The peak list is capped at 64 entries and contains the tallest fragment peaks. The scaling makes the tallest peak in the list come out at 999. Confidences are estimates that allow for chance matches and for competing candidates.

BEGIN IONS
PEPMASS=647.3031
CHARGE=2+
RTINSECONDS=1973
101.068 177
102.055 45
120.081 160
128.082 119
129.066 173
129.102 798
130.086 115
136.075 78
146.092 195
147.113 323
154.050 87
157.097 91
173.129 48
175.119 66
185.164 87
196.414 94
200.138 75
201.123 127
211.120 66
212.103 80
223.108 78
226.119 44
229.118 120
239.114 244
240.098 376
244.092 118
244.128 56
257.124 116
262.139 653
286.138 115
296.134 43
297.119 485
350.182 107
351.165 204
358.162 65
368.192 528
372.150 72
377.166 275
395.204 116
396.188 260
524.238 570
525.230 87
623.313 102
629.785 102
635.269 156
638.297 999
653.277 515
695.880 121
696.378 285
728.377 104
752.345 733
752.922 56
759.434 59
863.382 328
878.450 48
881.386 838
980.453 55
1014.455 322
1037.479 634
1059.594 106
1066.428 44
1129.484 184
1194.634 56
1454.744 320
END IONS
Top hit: QQGVEVEFDDK - 0.99
Chemical formula: C55H84N14O22
Matched intensity: 73%
Measured neutral mass: 1292.592 Da
What each peak is: immonium E at 102.06; immonium F at 120.08; y1-H2O at 129.10; y1-NH3 at 130.09; y1 at 147.11; int. GV at 157.10; int. VE-CO at 201.12; int. VE at 229.12; b2-H2O at 239.11; b2-NH3 at 240.10; y2-H2O at 244.13; b2 at 257.12; y2 at 262.14; int. GVE at 286.14; b3-H2O at 296.13; b3-NH3 at 297.12; int. EVE at 358.16; y3 at 377.17; b4-H2O at 395.20; b4-NH3 at 396.19; y4 at 524.24; b5-NH3 at 525.23; b6-H2O at 623.31; y5-H2O at 635.27; prec-H2O++ at 638.30; y5 at 653.28; y6 at 752.35; y7-H2O at 863.38; y7 at 881.39; y8 at 980.45; b9-H2O at 1014.46; y9 at 1037.48; b10-H2O at 1129.48

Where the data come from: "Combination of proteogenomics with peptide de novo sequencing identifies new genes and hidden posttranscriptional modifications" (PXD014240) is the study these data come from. Derived from Sordaria macrospora. Sample conditions: strain: R19027 (wild type); genotype: wild type; genome: PRJNA391581; material: mycelium; time: 7 days; medium: BMM liquid medium; method: trypsin digestion, pH 8. Digestion enzyme: trypsin.